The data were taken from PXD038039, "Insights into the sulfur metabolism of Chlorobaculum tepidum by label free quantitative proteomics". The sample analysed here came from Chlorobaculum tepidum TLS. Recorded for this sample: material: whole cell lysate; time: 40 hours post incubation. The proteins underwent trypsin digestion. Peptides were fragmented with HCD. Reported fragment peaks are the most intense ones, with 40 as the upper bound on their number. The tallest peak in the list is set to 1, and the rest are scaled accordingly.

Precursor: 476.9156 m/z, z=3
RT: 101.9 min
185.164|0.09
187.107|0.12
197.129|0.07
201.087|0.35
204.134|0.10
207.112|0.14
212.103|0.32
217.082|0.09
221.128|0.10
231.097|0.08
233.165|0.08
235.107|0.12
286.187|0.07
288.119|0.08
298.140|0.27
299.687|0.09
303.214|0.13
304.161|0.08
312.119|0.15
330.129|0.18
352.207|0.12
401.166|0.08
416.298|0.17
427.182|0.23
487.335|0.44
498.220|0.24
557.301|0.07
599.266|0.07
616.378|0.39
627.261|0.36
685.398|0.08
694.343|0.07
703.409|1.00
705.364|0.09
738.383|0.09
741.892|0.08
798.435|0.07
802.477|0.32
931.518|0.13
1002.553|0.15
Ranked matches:
* PAEEAEVSEALKR: near certain
PTMs: none
Precursor mass error: -0.5 ppm
Matched intensity: 77%
Bond coverage: 9 of 12
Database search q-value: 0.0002
Protein: Dihydrolipoyl dehydrogenase (lpd, Q8KCW2)
Taxon: Chlorobaculum tepidum
Termini: one end was not made by the enzyme
Residues whose order the peaks leave open: P1-E3, K12-R13
Peaks accounted for:
- 187.107: int VS
- 201.087: int AE
- 217.082: int SE
- 286.187: y(2)-NH3
- 288.119: int SEA
- 298.140: b(3)
- 299.687: y(5)-H2O²⁺
- 303.214: y(2)
- 312.119: int AEE-H2O
- 330.129: int AEE
- 352.207: y(6)²⁺
- 401.166: int AEEA
- 416.298: y(3)
- 427.182: b(4)
- 487.335: y(4)
- 498.220: b(5)
- 557.301: y(10)-H2O²⁺
- 599.266: a(6)
- 616.378: y(5)
- 627.261: b(6)
- 685.398: y(6)-H2O
- 703.409: y(6)
- 802.477: y(7)
- 931.518: y(8)
- 1002.553: y(9)